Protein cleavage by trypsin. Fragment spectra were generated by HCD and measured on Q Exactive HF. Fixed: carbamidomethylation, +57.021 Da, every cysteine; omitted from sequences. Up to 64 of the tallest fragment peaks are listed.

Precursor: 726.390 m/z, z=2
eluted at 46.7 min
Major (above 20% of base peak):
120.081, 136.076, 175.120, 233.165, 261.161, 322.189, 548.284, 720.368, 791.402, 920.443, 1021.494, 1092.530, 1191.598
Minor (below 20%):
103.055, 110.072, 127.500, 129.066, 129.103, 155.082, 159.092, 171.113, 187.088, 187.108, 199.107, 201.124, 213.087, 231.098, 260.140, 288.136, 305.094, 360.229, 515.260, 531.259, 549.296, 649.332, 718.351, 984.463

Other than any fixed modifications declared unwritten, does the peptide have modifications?
Nope.

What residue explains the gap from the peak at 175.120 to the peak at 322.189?
The two peaks differ by 147.069; this matches phenylalanine (F), residue mass 147.068.

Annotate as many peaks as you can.
175.120: y1, 322.189: y2, 548.284: y4, 649.332: y5, 720.368: y6, 791.402: y7, 920.443: y8, 1021.494: y9, 1092.530: y10, 1191.598: y11, 261.161: b2, 360.229: b3, 531.259: y4-NH3, 233.165: a2, 171.113: internal-VA, 199.107: internal-TP, 213.087: internal-TE-H2O, 231.098: internal-TE, 120.081: immonium F

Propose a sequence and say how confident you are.
* FIVATEAATPEFR, probability 90%

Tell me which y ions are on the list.
y1, y2, y4, y5, y6, y7, y8, y9, y10 and y11.